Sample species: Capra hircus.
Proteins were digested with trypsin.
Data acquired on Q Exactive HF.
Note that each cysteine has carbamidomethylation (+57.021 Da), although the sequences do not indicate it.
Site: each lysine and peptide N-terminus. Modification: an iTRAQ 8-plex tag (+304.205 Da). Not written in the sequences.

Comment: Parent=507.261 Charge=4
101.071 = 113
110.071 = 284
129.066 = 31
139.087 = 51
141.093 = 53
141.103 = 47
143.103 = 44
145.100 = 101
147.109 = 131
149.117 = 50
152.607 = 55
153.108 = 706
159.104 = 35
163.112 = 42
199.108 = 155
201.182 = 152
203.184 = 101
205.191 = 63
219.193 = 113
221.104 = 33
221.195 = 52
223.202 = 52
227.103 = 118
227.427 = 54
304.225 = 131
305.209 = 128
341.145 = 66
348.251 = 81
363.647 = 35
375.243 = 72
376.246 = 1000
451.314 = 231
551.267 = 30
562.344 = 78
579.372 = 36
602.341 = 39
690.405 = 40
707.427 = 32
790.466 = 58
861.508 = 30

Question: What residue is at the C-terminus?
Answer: K, lysine.

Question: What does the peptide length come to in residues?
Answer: 12 residues.

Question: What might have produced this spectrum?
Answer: APENTM(+15.99)HAM(+15.99)QQK
Probability correct: 99%

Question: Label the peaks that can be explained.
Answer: 451.31 [y1+ +K] | 579.37 [y2+ +Q] | 707.43 [y3+ +Q] | 376.25 [b1+ +A] | 602.34 [b3+ +PE] | 551.27 [b7++] | 562.34 [y2-NH3+] | 690.41 [y3-NH3+] | 790.47 [y4-CH4SO+] | 861.51 [y5-CH4SO+] | 348.25 [a1+] | 341.15 [internal-PEN] | 101.07 [immonium Q] | 110.07 [immonium H] | 305.21 [intact tag]